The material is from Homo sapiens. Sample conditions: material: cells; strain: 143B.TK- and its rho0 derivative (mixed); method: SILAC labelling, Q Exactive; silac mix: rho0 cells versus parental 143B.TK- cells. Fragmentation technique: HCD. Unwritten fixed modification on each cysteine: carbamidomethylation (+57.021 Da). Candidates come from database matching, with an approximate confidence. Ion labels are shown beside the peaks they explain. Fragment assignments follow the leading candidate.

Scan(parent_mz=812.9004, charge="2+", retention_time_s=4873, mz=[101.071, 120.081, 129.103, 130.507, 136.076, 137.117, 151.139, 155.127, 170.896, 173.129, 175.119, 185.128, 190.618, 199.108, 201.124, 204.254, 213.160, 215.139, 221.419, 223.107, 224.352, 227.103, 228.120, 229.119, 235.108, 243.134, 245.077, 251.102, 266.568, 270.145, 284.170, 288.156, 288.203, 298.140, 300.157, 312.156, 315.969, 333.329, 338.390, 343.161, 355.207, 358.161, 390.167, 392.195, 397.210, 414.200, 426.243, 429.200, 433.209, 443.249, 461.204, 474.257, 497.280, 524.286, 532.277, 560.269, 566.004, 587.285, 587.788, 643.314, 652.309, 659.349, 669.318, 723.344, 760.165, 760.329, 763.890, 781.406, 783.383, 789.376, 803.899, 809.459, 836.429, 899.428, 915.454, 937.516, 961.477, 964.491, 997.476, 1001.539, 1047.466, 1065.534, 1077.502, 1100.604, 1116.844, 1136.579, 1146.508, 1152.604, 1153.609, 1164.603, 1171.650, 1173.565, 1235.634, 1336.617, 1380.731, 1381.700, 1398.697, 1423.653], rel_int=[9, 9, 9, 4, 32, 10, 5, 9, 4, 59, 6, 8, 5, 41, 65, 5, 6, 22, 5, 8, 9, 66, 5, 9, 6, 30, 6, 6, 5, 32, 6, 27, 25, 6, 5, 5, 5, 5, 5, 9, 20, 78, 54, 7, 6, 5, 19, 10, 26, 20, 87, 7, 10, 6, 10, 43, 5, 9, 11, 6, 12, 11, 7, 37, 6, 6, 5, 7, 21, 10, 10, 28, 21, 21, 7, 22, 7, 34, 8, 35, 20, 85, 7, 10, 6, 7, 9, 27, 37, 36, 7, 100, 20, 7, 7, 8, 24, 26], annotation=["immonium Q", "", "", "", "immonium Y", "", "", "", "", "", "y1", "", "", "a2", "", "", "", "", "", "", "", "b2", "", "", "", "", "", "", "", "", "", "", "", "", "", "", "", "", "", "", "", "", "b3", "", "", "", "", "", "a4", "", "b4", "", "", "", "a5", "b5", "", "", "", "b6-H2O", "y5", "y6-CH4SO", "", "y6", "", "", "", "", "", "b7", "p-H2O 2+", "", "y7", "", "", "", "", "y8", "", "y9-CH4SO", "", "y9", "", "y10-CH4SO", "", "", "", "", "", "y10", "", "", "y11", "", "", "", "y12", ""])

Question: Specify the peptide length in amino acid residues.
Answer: Peptide length = 14 residues.

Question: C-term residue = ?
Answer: Arginine, symbol R.

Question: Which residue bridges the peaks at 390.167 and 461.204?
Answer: Observed difference: 71.037. Matching residue: alanine (A). Residue mass: 71.037.

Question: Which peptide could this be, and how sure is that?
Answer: PEYAVTQLAQTTM(+15.99)R (very likely)

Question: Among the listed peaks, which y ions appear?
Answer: y1, y5, y6, y7, y8, y9, y10, y11 and y12.

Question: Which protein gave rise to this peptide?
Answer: Stomatin-like protein 2, mitochondrial (STOML2, Q9UJZ1), residues 122 to 135.

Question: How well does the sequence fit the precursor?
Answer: The theoretical m/z is 812.9036, which gives an error of -3.9 ppm.

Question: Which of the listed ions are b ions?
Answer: b2, b3, b4, b5 and b7.